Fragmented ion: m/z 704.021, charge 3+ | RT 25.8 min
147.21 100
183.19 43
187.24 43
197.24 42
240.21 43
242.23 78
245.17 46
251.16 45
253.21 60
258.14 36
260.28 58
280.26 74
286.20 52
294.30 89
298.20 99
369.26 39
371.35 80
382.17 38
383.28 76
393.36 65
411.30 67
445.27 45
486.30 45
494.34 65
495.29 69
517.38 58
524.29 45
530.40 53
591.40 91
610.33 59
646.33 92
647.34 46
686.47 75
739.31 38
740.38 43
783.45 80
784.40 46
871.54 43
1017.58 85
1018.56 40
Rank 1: LKEDLHDEISFHEEQIK - 0.99
PTMs: none
Elemental formula: C93H144N24O32
Calculated mass: 2109.0378 Da
Bond coverage: 9 of 16
Taxon: Apis mellifera
Neutral mass: 2109.041 Da
Residues the ladder does not order: L1-K2, L5-I9, S10-F11, E14-Q15
What each peak is:
147.21	y1
242.23	b2
260.28	y2
371.35	b3
486.30	b4
517.38	y4
646.33	y5
647.34	y5 iso1
783.45	y6
784.40	y6 iso1
1017.58	y8
1018.56	y8 iso1

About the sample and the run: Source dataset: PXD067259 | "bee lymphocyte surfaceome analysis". Taxon: Apis mellifera. Hemolymph hemocytes pelleted, washed with EDTA-DPBS or EDTA-ABC, cell-surface shaving with trypsin 1 h at 37°C, supernatant further digested 16 h, Omix tip cleanup; nano LC (uPAC column) on Orbitrap Exploris 240, 60 min DDA shotgun. The sample: material: hemocytes; extract: cell-surface tryptic shaving peptides. Digestion enzyme: trypsin. Which instrument and fragmentation? Orbitrap Exploris 240 and HCD. Fragment tolerance: 0.5 m/z.